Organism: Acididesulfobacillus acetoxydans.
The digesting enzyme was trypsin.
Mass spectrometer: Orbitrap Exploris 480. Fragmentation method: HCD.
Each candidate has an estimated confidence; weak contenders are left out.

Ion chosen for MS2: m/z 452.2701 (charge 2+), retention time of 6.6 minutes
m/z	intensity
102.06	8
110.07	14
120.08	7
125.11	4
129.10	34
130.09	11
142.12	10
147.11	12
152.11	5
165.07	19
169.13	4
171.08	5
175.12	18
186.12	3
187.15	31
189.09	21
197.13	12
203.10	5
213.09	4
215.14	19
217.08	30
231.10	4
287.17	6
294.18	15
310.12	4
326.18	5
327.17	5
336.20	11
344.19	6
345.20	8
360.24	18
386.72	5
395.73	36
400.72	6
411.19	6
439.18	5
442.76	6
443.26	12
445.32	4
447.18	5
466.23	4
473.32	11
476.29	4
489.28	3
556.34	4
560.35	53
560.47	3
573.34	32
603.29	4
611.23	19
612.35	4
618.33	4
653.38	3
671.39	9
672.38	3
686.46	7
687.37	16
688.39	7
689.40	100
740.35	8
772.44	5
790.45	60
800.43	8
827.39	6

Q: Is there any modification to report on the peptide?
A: No modification to report.

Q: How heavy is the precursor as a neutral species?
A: 902.526 Da; that is (m/z − 1.00728) times 2.

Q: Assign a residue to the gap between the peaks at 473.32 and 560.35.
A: The observed gap, 87.03, agrees with the residue mass of serine (S), 87.03.

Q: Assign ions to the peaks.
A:
175.12  y1
360.24  y3
473.32  y4
560.35  y5
689.40  y6
345.20  y6++
790.45  y7
395.73  y7++
215.14  b2
671.39  y6-H2O
672.38  y6-NH3
336.20  y6-H2O++
772.44  y7-H2O
386.72  y7-H2O++
197.13  b2-H2O
326.18  b3-H2O
187.15  a2
443.26  parent-H2O++
186.12  int. GK
189.09  int. ES-CO
203.10  int. TE-CO
213.09  int. TE-H2O
217.08  int. ES
231.10  int. TE
102.06  Imm-E

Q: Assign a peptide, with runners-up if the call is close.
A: LTESLGKR (99%)

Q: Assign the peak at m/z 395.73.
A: The signal at m/z 395.73 corresponds to y7++, namely the last 7 residues (TESLGKR), charge 2+.